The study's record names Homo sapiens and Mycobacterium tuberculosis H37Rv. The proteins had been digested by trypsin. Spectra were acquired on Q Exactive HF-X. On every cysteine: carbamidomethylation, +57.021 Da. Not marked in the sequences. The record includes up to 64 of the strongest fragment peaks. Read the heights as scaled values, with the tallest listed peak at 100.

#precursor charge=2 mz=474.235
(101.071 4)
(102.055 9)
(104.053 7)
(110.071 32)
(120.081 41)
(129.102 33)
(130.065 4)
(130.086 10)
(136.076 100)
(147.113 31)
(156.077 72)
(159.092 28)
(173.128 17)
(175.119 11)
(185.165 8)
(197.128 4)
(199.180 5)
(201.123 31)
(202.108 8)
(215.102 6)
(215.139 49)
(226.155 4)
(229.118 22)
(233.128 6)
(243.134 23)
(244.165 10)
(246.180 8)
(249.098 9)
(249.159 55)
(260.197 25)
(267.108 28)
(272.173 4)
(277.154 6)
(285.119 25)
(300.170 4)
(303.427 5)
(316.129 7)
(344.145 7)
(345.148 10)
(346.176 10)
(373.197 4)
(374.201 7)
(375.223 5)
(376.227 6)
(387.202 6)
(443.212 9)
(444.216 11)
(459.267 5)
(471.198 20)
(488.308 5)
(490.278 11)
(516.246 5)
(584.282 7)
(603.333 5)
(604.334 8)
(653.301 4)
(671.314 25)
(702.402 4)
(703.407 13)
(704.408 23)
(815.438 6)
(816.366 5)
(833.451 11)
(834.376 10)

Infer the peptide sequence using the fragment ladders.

The neutral mass is 946.455 Da for the 2+ precursor at m/z 474.235.

y ions, from the C-terminus, starting at water plus a proton (19.018):
y1 156.077: +137.059 = H
y2 285.119: +129.042 = E
y3 471.198: +186.079 = W
y4 584.282: +113.084 = L/I
y5 671.314: +87.032 = S
y6 834.376: +163.062 = Y
Step from the final y ion to the whole peptide (MH+): 113.09 = L/I

The sequence assigned to this spectrum is IYSLWEH, and its computed mass is 946.455 Da. The steps do not tell L from I, so the letters chosen there are not shown by the ladders.

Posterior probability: 99%
Peak identities: [(136.076, "Imm-Y"), (156.077, "y1"), (249.159, "a2"), (110.071, "Imm-H"), (201.123, "internal-SL"), (159.092, "Imm-W"), (267.108, "y2-H2O"), (671.314, "y5"), (285.119, "y2"), (471.198, "y3"), (173.128, "internal-SL-CO"), (346.176, "b3-H2O"), (834.376, "y6"), (102.055, "Imm-E"), (584.282, "y4"), (316.129, "internal-WE"), (277.154, "b2"), (387.202, "internal-SLW"), (816.366, "y6-H2O"), (516.246, "internal-SLWE"), (300.170, "internal-LW"), (653.301, "y5-H2O"), (272.173, "internal-LW-CO")]